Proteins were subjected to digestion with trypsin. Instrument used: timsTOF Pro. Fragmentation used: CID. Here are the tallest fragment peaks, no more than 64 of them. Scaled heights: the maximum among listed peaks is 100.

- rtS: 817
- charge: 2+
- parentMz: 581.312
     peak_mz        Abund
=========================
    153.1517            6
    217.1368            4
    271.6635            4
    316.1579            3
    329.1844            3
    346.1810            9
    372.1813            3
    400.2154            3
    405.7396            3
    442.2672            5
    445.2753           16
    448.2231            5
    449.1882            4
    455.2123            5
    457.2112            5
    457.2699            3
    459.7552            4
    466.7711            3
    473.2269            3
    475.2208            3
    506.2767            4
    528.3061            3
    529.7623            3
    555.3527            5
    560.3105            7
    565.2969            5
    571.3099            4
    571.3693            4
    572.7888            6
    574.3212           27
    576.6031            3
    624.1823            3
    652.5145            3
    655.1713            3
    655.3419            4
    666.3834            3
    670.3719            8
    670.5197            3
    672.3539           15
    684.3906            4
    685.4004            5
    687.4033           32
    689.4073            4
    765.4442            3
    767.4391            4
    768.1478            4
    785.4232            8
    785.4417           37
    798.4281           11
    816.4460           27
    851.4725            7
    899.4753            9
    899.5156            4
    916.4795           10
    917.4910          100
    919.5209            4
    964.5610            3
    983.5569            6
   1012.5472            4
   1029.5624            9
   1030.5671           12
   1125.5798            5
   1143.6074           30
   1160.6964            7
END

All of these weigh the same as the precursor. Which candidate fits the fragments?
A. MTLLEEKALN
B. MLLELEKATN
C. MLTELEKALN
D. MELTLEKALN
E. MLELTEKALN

C, that is, MLTELEKALN.

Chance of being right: 99%
What each peak is: 217.1368 a2; 346.1810 b3; 400.2154 y7-NH3++; 442.2672 internal LEKA; 445.2753 y4; 457.2112 b4-H2O; 473.2269 internal TELE; 475.2208 b4; 506.2767 b9-H2O++; 574.3212 y5; 670.3719 y6-NH3; 687.4033 y6; 798.4281 y7-H2O; 816.4460 y7; 899.4753 y8-H2O; 916.4795 b8; 917.4910 y8; 1012.5472 b9-NH3; 1029.5624 b9; 1030.5671 y9